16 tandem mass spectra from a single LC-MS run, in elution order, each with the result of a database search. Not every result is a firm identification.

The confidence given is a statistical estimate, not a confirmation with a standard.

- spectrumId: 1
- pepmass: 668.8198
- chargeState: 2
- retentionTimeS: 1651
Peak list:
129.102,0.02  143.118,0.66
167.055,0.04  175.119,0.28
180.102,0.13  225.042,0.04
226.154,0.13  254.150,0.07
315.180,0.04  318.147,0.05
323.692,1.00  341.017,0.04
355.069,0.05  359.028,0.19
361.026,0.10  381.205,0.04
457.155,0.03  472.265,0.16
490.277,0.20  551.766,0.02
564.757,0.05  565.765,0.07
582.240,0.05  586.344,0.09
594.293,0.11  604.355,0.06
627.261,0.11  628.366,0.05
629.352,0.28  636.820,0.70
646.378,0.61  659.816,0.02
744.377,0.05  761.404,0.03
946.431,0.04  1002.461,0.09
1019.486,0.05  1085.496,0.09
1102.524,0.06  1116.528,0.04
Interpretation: unidentified

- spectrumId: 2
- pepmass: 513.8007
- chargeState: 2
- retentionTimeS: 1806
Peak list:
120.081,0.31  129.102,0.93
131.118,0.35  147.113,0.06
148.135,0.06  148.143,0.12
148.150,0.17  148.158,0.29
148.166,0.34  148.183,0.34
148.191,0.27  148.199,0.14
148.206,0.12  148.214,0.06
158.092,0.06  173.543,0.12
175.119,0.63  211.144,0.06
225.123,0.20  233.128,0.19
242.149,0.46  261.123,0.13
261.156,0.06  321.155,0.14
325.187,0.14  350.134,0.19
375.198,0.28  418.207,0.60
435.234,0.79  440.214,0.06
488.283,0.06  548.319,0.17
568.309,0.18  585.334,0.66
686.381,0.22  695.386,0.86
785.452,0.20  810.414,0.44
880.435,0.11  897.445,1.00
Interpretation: LQVTPLNNK, 0.99
Labelled peaks:
129.10: y1-H2O
147.11: y1
225.12: b2-NH3
242.15: b2
261.16: y2
325.19: internal PLN
375.20: y3
488.28: y4
568.31: y5-NH3
585.33: y5
686.38: y6
785.45: y7
Probably co-isolated: KSDFIPYR, 2+, precursor 513.27. Ions: y1 175.12, y3 435.23, y4 548.32, y5 695.39, y6 810.41, y7 897.45

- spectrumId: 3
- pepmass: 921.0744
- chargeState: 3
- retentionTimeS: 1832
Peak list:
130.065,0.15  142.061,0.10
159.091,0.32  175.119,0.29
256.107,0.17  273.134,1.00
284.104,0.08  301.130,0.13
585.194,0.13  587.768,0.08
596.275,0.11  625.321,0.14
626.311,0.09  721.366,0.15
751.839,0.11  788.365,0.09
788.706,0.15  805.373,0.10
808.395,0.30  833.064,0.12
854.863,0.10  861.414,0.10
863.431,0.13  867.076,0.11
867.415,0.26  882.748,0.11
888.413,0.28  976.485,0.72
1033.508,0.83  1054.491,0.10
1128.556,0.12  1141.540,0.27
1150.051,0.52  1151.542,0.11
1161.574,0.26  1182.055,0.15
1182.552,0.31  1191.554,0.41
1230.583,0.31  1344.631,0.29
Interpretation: no peptide assigned

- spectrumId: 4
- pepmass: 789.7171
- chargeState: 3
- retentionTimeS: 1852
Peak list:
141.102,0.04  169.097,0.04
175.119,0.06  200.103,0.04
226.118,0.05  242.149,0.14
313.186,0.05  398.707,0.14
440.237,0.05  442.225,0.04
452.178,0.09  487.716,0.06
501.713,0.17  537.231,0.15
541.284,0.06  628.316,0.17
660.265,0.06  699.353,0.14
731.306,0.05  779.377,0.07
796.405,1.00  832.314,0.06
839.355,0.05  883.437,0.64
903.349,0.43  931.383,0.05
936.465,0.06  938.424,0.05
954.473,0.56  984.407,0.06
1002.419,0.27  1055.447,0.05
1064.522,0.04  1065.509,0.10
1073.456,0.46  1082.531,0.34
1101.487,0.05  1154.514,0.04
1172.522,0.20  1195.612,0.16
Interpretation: no reliable match

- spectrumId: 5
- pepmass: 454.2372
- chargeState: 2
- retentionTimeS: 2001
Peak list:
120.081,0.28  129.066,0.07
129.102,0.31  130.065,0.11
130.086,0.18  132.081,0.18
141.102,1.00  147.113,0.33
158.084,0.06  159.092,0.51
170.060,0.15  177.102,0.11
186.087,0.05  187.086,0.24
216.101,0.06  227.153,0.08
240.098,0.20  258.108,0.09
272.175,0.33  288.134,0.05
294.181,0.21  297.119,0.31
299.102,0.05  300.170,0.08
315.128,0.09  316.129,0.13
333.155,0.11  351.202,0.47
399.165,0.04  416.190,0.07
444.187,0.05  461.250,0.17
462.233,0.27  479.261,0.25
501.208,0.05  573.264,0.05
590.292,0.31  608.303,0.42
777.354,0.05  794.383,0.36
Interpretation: LWEQGFK, 0.98
Labelled peaks:
120.08: immonium F
129.10: y1-H2O
130.09: y1-NH3
147.11: y1
159.09: immonium W
186.09: internal QG
240.10: internal EQ-H2O
258.11: internal EQ
272.18: a2
288.13: internal WE-CO
294.18: y2
297.12: internal EQG-H2O
300.17: b2
315.13: internal EQG
316.13: internal WE
333.16: internal QGF
351.20: y3
444.19: internal WEQ
461.25: y4-H2O
462.23: y4-NH3
479.26: y4
501.21: internal WEQG
590.29: y5-H2O
608.30: y5
777.35: y6-NH3
794.38: y6

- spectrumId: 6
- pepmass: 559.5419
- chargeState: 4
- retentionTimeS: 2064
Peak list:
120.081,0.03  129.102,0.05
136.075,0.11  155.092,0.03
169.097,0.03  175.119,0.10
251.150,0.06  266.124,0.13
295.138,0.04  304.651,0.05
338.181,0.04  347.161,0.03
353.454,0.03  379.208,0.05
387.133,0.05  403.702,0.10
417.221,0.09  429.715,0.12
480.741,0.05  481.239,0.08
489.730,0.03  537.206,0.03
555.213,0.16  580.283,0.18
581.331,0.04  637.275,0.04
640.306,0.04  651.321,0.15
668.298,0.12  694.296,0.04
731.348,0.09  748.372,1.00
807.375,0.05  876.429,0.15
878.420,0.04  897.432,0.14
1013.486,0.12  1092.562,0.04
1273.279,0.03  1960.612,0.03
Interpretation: QGAM[Oxidation]LHGLATLLHQPAYNQR, 0.90
Labelled peaks:
136.08: immonium Y
169.10: internal PA
175.12: y1
251.15: internal LH
266.12: internal HQ
347.16: b7-H2O²⁺
379.21: internal LHQ
387.13: b4-NH3
403.70: b8-H2O²⁺
417.22: y3
580.28: y4
637.28: b6-NH3
651.32: y5
694.30: b7-NH3
731.35: y6-NH3
748.37: y6
807.38: b8-NH3
876.43: y7
878.42: b9-NH3
1013.49: y8

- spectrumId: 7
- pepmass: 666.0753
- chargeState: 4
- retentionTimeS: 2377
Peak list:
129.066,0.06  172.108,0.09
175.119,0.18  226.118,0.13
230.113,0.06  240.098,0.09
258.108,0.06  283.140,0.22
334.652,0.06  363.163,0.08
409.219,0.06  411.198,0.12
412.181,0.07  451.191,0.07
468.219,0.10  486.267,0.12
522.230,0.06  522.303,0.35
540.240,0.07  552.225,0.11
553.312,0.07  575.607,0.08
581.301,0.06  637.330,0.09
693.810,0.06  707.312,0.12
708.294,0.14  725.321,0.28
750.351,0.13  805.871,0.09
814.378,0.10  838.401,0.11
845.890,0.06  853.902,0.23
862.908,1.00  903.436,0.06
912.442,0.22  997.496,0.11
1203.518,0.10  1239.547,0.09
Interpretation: no peptide assigned

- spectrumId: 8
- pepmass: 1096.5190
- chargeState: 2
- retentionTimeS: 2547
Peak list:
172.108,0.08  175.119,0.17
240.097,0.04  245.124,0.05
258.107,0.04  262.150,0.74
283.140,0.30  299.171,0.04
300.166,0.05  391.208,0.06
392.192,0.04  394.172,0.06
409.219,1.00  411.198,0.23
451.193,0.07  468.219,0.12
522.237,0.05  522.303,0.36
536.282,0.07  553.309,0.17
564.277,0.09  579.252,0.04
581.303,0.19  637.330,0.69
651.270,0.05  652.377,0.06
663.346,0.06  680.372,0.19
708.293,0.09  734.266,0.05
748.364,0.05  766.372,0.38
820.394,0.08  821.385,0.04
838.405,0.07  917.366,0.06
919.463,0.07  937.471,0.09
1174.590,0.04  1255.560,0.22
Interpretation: none found

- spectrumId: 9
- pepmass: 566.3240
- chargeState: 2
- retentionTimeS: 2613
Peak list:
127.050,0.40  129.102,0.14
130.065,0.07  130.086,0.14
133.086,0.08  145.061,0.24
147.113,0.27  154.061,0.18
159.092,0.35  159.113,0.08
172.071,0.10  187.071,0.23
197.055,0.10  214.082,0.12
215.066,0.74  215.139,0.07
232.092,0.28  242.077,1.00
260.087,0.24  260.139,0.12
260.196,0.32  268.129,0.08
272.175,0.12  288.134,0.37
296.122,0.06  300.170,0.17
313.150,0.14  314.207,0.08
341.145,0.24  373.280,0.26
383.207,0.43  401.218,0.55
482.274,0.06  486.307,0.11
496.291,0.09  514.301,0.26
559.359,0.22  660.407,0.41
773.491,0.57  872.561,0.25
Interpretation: WLIC[Carbamidomethyl]WLLK, 0.85 / something else, 0.15
Labelled peaks:
129.10: y1-H2O
130.09: y1-NH3
147.11: y1
159.09: immonium W
260.20: y2
272.18: a2
300.17: b2
373.28: y3
559.36: y4

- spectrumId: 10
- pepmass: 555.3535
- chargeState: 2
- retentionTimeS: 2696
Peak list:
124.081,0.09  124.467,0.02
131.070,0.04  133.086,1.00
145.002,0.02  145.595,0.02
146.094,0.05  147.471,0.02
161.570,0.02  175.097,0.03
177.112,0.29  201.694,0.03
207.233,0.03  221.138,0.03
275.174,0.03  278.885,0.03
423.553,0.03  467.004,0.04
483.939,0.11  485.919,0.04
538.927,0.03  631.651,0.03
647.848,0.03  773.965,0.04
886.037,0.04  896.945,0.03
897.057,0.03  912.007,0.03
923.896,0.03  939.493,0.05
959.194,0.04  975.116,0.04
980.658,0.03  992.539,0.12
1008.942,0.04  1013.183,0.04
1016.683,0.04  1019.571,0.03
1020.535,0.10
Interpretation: no peptide assigned

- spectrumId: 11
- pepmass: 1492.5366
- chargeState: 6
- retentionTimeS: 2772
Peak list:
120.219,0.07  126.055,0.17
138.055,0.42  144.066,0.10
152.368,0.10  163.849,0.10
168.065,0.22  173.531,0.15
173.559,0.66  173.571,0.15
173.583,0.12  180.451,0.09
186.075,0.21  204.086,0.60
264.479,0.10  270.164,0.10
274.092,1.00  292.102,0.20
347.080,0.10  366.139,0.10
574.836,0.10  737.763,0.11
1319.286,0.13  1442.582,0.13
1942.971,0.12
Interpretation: no reliable match

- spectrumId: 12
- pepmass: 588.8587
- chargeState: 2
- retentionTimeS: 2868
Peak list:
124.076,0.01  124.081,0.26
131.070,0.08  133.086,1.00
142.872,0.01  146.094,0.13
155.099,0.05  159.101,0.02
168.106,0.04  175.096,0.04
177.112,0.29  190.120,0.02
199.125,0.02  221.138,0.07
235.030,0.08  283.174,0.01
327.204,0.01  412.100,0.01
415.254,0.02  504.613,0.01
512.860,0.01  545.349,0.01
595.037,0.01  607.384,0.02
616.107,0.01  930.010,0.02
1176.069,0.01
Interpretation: unidentified

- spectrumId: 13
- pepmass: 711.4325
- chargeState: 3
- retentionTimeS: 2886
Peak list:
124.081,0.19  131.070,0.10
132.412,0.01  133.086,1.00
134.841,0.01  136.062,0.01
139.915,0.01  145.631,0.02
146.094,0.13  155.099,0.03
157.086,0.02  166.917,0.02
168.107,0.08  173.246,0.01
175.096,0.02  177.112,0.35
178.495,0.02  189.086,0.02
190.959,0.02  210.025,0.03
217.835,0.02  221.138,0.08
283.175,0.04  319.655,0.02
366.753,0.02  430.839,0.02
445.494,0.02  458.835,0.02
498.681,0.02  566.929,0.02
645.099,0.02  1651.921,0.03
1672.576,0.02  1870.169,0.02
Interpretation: unassigned

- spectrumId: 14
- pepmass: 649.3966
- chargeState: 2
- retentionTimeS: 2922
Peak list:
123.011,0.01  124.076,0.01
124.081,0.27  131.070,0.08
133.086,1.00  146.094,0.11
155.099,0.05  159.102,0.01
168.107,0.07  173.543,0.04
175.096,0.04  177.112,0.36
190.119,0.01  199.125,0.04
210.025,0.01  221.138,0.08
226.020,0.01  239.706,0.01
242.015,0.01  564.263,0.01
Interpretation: not identified

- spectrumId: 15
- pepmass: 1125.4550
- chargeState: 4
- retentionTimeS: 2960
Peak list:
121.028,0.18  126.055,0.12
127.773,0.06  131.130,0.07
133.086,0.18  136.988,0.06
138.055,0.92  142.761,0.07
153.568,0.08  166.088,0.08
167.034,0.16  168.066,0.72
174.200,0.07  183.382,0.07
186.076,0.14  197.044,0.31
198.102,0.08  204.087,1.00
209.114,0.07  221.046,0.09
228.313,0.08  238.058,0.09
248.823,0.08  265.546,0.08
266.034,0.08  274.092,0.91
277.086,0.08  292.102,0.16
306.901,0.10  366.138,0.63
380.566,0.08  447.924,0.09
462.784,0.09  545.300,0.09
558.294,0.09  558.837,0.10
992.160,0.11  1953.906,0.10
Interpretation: no peptide assigned

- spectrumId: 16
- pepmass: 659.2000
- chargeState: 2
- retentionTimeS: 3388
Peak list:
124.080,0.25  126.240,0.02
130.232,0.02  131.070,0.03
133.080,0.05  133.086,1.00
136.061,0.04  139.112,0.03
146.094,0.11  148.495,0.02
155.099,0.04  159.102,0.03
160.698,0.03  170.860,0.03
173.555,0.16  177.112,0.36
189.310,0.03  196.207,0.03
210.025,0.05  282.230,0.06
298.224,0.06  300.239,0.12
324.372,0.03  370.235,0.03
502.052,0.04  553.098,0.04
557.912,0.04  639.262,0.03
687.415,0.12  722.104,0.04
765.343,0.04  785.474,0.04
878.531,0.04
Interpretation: not identified

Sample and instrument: For digestion, trypsin was used. The instrument used was Orbitrap Fusion.